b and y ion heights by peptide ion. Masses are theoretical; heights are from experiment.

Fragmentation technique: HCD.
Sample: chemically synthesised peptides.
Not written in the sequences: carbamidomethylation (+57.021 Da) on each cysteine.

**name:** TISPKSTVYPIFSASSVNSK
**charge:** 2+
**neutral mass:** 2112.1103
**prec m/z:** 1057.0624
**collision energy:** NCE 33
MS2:
147.11(3) "y1+"|215.14(11) "b2+"|234.14(10) "y2+"|302.17(10) "b3+"|348.19(30) "y3+"|447.26(11) "y4+"|
534.29(20) "y5+"|537.80(4) "b10++"|614.35(10) "b6+"|621.32(23) "y6+"|692.36(15) "y7+"|715.40(7) "b7+"|
779.39(22) "y8+"|814.47(11) "b8+"|857.95(4) "y16++"|906.48(37) "y17++"|926.46(22) "y9+"|950.00(24) "y18++"|
977.53(16) "b9+"|1039.54(10) "y10+"|1136.59(100) "y11+"|1187.67(4) "b11+"|1299.66(55) "y12+"|1398.73(14) "y13+"|
1499.77(11) "y14+"|1586.81(13) "y15+"

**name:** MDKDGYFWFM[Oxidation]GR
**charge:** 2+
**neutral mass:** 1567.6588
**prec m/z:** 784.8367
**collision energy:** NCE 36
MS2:
175.12(75) "y1+"|232.14(71) "y2+"|247.07(33) "b2+"|375.17(8) "b3+"|379.18(33) "y3+"|490.20(79) "b4+"|
526.24(67) "y4+"|547.22(17) "b5+"|661.80(25) "y10++"|669.27(12) "b10++"|710.28(21) "b6+"|712.32(96) "y5+"|
857.35(8) "b7+"|859.39(100) "y6+"|1022.46(25) "y7+"|1079.48(71) "y8+"|1194.50(50) "y9+"

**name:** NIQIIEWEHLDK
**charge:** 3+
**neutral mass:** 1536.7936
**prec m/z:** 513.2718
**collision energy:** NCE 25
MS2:
147.11(16) "y1+"|228.13(53) "b2+"|262.14(7) "y2+"|356.19(21) "b3+"|375.22(5) "y3+"|414.21(14) "y6++"|
469.28(5) "b4+"|478.73(12) "y7++"|512.28(14) "y4+"|535.27(41) "y8++"|591.81(50) "y9++"|638.84(3) "b10++"|
641.33(16) "y5+"|655.84(100) "y10++"|827.40(33) "y6+"|956.45(36) "y7+"|1069.53(31) "y8+"|1182.62(3) "y9+"

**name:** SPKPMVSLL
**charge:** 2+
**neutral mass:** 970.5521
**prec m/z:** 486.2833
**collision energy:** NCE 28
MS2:
132.10(43) "y1+"|185.09(3) "b2+"|245.19(28) "y2+"|313.19(10) "b3+"|320.68(2) "b6++"|332.22(3) "y3+"|
364.19(13) "b7++"|420.74(2) "b8++"|442.77(1) "y8++"|541.28(9) "b5+"|640.35(34) "b6+"|659.38(2) "y6+"|
727.38(100) "b7+"|787.47(3) "y7+"|840.46(49) "b8+"

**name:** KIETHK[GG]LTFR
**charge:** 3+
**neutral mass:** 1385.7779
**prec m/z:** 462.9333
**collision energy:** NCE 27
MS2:
175.12(12) "y1+"|242.19(3) "b2+"|305.17(4) "b5++"|322.19(5) "y2+"|371.23(2) "b3+"|389.73(9) "y5++"|
423.24(25) "y3+"|426.24(9) "b6++"|458.26(26) "y6++"|482.78(3) "b7++"|508.79(33) "y7++"|536.32(41) "y4+"|
573.31(47) "y8++"|606.84(2) "b9++"|609.34(12) "b5+"|629.85(100) "y9++"|778.46(24) "y5+"|915.52(4) "y6+"|
1016.56(3) "y7+"